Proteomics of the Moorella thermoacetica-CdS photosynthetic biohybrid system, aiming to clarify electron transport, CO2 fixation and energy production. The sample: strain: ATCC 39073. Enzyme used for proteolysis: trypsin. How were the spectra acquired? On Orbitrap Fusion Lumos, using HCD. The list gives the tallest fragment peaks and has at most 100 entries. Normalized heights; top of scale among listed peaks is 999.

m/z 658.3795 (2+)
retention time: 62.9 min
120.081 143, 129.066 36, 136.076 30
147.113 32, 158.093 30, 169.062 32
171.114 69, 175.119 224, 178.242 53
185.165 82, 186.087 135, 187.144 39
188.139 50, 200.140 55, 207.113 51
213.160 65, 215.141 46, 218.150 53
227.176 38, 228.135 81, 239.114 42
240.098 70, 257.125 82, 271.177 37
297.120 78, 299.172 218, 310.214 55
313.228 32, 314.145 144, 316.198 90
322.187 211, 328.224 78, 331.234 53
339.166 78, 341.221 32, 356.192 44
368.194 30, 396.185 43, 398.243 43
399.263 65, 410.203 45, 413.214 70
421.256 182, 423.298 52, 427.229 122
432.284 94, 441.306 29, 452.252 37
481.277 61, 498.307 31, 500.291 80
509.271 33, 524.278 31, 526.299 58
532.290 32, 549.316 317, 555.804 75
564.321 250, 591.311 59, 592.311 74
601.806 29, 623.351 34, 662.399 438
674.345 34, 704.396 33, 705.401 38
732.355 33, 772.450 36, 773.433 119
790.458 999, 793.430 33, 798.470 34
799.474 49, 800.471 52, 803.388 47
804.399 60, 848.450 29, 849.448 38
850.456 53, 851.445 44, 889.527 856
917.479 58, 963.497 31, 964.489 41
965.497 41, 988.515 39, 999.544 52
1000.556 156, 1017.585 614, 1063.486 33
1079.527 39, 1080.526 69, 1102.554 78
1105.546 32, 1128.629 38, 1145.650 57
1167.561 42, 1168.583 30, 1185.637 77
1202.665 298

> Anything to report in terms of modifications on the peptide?
None.

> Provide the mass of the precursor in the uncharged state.
Take the m/z, subtract 1.00728, multiply what remains by 2, and you get 1314.744 Da.

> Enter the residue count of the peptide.
A total of 11 residues.

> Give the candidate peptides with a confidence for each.
1. IGQQVQLQVFR: secure, 99%

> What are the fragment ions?
120.08: F immonium | 158.09: y1-NH3 | 171.11: b2 | 175.12: y1 | 186.09: int. GQ | 200.14: int. QV-CO | 228.14: int. QV | 257.13: int. QQ | 271.18: a3 | 299.17: b3 | 314.15: int. GQQ | 322.19: y2 | 341.22: int. VQL | 356.19: int. QQV | 410.20: b4-NH3 | 413.21: int. GQQV | 421.26: y3 | 427.23: b4 | 498.31: a5 | 509.27: b5-NH3 | 526.30: b5 | 532.29: y4-NH3 | 549.32: y4 | 662.40: y5 | 773.43: y6-NH3 | 790.46: y6 | 889.53: y7 | 1000.56: y8-NH3 | 1017.59: y8 | 1145.65: y9 | 1185.64: y10-NH3 | 1202.67: y10

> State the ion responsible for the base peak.
For m/z 790.458, the assignment is y6: the last 6 residues (QLQVFR), charge 1+.